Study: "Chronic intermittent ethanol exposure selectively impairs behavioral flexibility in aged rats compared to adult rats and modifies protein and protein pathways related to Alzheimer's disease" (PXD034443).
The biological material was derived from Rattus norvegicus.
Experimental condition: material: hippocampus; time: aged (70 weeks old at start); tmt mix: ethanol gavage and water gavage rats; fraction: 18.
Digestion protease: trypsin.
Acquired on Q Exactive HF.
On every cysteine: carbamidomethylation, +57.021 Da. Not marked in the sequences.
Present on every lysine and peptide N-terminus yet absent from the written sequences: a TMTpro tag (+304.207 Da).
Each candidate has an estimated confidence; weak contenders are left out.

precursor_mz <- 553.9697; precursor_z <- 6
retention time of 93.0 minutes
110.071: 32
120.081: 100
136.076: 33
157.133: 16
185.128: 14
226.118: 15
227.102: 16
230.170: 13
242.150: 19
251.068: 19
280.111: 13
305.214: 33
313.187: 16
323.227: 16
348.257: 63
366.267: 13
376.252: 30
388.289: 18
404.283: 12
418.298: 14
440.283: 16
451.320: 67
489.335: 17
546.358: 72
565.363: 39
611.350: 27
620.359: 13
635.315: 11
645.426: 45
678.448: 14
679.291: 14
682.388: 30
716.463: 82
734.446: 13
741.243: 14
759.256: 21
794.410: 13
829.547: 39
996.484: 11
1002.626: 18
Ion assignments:
y1	451.320
y2	565.363
y3	678.448
y6	1002.626
b1	376.252
b2	489.335
b3	546.358
b4	645.426
b5	716.463
b6	829.547
a1	348.257
int. AL-CO	157.133
int. AL	185.128
int. PQ	226.118
int. PE	227.102
int. PELASH	635.315
H immonium	110.071
F immonium	120.081
intact tag	305.214
Likeliest peptide: ALGVALLACFCSDPELASHPQVLNK
P(correct): 0.90
Elemental formula: C135[13C]14H242N34[15N]4O42S2
Error: -0.5 ppm
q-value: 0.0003
Protein match: Neurochondrin (Ncdn, O35095)
Location: 105-129
Measured neutral mass: 3317.775 Da
Stretches of unproven order: L7-H19, P20-V22